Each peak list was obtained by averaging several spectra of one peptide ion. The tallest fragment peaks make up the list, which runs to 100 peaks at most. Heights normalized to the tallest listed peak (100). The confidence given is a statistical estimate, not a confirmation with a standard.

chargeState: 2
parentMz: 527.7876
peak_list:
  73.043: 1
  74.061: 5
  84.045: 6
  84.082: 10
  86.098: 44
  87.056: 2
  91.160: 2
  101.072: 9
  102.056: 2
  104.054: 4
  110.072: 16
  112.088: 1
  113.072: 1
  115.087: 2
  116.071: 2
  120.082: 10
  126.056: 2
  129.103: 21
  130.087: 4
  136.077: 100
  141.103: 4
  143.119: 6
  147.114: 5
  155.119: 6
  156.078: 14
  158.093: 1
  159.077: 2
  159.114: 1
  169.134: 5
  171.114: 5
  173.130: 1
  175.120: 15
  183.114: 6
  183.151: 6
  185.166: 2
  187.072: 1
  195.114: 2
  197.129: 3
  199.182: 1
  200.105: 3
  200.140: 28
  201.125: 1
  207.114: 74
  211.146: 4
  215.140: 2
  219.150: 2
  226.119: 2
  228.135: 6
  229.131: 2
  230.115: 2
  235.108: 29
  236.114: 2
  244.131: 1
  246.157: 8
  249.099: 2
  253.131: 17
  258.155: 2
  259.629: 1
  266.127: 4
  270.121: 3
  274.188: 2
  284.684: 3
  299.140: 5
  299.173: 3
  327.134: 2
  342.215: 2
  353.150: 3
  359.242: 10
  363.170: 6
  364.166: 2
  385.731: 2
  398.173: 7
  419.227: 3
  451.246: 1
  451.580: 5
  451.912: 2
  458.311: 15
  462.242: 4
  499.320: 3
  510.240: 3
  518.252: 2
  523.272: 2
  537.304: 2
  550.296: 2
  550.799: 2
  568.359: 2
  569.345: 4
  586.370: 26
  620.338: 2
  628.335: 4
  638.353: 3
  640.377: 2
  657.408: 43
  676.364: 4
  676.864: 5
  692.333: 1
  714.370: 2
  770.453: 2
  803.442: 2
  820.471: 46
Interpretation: AYYAQVIAR (99%)
Mods: none
Elemental formula: C49H75N13O13
Monoisotopic mass: 1053.5607 Da
Residues the ladder does not order: A1-Y2
Annotated peaks:
* 84.045 = imm. Q-17
* 86.098 = imm. L/I
* 101.072 = imm. Q
* 112.088 = imm. R-17
* 136.077 = imm. Y
* 158.093 = y1-17
* 175.120 = y1
* 200.105 = int AQ
* 200.140 = int QV-28
* 207.114 = a2
* 228.135 = int QV
* 229.131 = y2-17
* 235.108 = b2
* 236.114 = b2 13C
* 246.157 = y2
* 299.140 = int YY-28
* 299.173 = int AQV
* 327.134 = int YY
* 342.215 = y3-17
* 359.242 = y3
* 363.170 = int YAQ
* 398.173 = b3
* 458.311 = y4
* 462.242 = int YAQV
* 569.345 = y5-17
* 586.370 = y5
* 640.377 = y6-17
* 657.408 = y6
* 803.442 = y7-17
* 820.471 = y7

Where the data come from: Species: Escherichia coli. Ion dissociation was performed by HCD.